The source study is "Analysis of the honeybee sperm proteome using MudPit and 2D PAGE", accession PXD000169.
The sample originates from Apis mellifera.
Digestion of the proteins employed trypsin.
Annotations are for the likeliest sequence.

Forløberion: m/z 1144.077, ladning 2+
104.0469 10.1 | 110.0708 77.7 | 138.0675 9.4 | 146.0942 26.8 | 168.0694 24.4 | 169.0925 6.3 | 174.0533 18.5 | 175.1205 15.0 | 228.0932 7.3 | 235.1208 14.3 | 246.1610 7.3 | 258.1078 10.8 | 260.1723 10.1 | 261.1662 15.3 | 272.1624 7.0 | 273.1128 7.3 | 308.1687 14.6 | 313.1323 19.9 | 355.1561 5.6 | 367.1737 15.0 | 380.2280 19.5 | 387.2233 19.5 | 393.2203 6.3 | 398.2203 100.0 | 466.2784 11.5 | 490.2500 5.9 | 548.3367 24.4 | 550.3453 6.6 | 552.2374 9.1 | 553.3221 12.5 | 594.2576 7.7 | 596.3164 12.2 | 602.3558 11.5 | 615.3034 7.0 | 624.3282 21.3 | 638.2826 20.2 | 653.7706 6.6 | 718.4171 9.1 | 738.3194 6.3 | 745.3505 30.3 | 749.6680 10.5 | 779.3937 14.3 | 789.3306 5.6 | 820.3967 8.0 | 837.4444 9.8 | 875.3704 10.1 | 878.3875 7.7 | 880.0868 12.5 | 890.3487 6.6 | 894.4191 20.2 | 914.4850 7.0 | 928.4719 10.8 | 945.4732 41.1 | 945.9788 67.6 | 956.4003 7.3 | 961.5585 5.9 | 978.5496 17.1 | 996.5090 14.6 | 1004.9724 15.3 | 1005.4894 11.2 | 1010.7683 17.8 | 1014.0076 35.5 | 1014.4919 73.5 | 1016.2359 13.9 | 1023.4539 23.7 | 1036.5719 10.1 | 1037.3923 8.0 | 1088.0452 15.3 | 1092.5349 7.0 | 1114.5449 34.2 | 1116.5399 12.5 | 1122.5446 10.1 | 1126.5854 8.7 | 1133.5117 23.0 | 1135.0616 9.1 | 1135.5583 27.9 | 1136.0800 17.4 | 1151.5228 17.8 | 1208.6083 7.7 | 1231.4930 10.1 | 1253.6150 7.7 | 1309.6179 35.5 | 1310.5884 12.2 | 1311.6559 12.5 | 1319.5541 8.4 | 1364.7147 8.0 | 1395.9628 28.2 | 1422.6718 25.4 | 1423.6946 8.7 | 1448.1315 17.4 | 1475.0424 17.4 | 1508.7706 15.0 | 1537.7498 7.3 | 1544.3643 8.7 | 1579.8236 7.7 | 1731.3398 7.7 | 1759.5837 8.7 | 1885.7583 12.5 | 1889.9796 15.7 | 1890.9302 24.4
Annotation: 175.12 y1, 246.16 y2, 779.39 y7, 894.42 y8, 1023.45 y9, 1151.52 y10, 1208.61 y11, 1309.62 y12, 1422.67 y13, 1889.98 y17, 945.47 y17²⁺, 1014.01 y18²⁺, 261.17 b2, 398.22 b3, 624.33 b5, 978.55 b8, 1508.77 b13, 1579.82 b14, 1133.51 y10-H2O, 1004.97 y18-H2O²⁺, 1005.49 y18-NH3²⁺, 961.56 b8-NH3, 596.32 a5, 1135.06 parent-H2O²⁺, 1135.56 parent-NH3²⁺, 258.11 DAA internal, 272.16 ITG internal, 110.07 H immonium, 945.98 y17²⁺+i, 1423.69 y13+i
Best match: LFHPEQLITGKEDAANNYAR (firm)
Monoisotopic mass: 2286.1393 Da
Intensity explained: 43%
Peptide ends: one end was not made by the enzyme